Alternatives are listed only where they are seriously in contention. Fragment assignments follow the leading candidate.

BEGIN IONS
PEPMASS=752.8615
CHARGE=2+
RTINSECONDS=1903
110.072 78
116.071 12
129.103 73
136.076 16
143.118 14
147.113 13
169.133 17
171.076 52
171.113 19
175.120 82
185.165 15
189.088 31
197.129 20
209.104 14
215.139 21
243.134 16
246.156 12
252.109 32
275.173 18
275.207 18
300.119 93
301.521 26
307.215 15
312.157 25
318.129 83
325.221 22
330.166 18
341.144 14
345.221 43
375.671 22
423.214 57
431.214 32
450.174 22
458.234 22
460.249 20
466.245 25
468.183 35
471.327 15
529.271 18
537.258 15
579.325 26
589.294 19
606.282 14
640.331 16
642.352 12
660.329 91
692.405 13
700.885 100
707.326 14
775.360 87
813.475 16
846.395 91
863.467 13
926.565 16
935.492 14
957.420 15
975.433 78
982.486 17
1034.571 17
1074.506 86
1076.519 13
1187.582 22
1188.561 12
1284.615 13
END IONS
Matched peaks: y1 at 175.12 | y2 at 246.16 | y3 at 345.22 | y4 at 460.25 | y5 at 589.29 | y6 at 660.33 | y7 at 775.36 | y8 at 846.40 | y9 at 975.43 | y10 at 1074.51 | y11 at 1187.58 | b2 at 189.09 | b3 at 318.13 | b4 at 431.21 | y9-H2O at 957.42 | b2-H2O at 171.08 | b3-H2O at 300.12 | internal VA-CO at 143.12 | internal VA at 171.11 | internal EI-CO at 215.14 | internal EI at 243.13 | internal SEI-H2O at 312.16 | internal SEI at 330.17
Candidate sequences:
#1 TSEIVEAN[Deamidated]AEDVAR [99%]
Mods: deamidation on N8
Elemental formula: C61H101N17O27
Calculated monoisotopic mass: 1503.7053 Da
Precursor mass error: +2.1 ppm
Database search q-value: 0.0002
Order not shown by the fragments: T1-S2

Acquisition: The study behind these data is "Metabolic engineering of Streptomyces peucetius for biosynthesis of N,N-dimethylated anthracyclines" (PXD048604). Organism of origin: Streptomyces peucetius subsp. caesius. The protein sample was treated with trypsin for digestion. Fragmentation was carried out by HCD, with Q Exactive HF as the instrument.